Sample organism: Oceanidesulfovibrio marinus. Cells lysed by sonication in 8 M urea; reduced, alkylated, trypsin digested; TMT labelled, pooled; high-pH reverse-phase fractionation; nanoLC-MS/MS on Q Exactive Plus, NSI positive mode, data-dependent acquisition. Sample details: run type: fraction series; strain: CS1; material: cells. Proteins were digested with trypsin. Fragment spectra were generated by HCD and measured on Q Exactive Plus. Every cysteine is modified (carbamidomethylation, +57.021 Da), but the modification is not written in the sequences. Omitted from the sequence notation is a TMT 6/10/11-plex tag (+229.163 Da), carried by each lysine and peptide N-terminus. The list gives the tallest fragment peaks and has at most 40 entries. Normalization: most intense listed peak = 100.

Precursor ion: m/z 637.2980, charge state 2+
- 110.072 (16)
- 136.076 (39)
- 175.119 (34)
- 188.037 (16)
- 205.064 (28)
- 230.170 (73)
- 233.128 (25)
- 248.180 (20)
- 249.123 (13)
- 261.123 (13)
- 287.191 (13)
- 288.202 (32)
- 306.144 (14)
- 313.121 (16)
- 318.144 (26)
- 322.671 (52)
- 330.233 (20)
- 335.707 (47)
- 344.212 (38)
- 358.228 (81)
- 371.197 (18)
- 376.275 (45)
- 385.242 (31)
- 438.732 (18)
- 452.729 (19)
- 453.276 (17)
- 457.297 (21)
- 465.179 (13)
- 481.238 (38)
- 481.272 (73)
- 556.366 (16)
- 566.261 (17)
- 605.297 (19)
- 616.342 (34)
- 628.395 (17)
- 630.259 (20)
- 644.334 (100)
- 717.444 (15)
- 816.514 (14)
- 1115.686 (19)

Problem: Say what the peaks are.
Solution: b3+ at 644.334; b2+ at 481.272; intact tag at 230.170; imm(Y) at 136.076; b6++ at 481.238; b1+ at 344.212; a3+ at 616.342; internal PYG at 318.144; y5+ at 630.259; b5++ at 452.729; precursor-CH4SO++ at 605.297; b4++ at 371.197; a2+ at 453.276; y5-CH4SO+ at 566.261; y2+ at 313.121; imm(H) at 110.072; y3-CH4SO+ at 306.144; y2-CH4SO+ at 249.123; internal PYGM(+15.99) at 465.179

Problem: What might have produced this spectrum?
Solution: NHYPYGM(+15.99)F
Probability: 99%

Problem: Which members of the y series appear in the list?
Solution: y2 and y5.

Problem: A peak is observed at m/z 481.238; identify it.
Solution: The signal at m/z 481.238 is annotated b6++: the first 6 residues (NHYPYG), charge 2+.